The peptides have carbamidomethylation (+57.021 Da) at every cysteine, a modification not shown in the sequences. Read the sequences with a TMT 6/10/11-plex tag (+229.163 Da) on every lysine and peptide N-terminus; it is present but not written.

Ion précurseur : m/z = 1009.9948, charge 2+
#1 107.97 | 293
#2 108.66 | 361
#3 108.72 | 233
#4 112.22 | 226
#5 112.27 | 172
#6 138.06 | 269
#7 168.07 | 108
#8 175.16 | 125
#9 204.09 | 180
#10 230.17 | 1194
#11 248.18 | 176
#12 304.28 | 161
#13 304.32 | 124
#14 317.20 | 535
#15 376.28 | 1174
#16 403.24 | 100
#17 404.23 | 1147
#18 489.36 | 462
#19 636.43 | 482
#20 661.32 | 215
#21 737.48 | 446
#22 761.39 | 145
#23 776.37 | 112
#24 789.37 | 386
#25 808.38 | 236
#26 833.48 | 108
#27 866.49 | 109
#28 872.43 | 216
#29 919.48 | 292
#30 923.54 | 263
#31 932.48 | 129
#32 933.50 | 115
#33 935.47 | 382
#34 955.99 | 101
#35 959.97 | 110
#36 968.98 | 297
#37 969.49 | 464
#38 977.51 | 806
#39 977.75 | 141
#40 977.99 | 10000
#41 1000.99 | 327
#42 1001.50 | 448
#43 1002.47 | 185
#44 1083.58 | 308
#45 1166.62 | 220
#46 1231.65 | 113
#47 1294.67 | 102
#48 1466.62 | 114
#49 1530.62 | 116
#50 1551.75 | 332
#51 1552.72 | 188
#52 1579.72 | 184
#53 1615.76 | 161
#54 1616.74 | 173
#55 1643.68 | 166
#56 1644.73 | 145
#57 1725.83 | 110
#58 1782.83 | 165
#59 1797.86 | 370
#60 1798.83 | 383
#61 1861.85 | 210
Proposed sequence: SSPCQM[Oxidation]CGETFLK (confidence 99%)
Neutral mass: 2017.975 Da
Order not fixed by the main ion series: P3-C4, G8-E9
Peak annotations: 230.17: cleaved tag, 317.20: b1, 376.28: y1, 404.23: b2, 489.36: y2, 636.43: y3, 661.32: b4, 737.48: y4, 761.39: a5, 789.37: b5, 808.38: y11^2, 923.54: y6, 977.99: precursor-64^2, 1000.99: precursor-18^2, 1001.50: precursor-18^2+i, 1083.58: y7, 1166.62: y8-64, 1294.67: y9-64, 1530.62: b11, 1551.75: y11-64, 1579.72: b12-64, 1615.76: y11

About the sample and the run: Sample from Rattus norvegicus. The proteins were cleaved with trypsin. The instrument was Q Exactive HF, and the fragmentation method was HCD.